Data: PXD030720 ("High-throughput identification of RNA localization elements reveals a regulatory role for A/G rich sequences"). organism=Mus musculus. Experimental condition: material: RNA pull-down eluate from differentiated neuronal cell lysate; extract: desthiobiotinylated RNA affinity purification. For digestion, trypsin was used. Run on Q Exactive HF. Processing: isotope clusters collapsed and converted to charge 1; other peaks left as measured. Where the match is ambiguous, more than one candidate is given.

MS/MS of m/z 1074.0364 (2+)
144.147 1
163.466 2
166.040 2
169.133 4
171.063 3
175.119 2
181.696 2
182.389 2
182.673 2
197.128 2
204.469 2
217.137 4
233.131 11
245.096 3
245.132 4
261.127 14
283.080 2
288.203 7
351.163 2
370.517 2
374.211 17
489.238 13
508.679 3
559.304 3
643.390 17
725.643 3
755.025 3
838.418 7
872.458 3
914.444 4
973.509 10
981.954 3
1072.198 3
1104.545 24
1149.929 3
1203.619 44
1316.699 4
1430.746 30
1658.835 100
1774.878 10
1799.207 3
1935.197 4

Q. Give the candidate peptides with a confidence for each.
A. M[Oxidation]LLDPMGGIVMTNDGNAILR
Confidence: 0.99

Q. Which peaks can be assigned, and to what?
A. y1 (175.119) | b2-CH4SO (197.128) | a2 (233.131) | b2 (261.127) | y2 (288.203) | b3 (374.211) | b4 (489.238) | y6 (643.390) | y8 (872.458) | y9 (973.509) | y10 (1104.545) | y11 (1203.619) | y12 (1316.699) | y14 (1430.746) | y16 (1658.835)

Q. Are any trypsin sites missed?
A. No, none.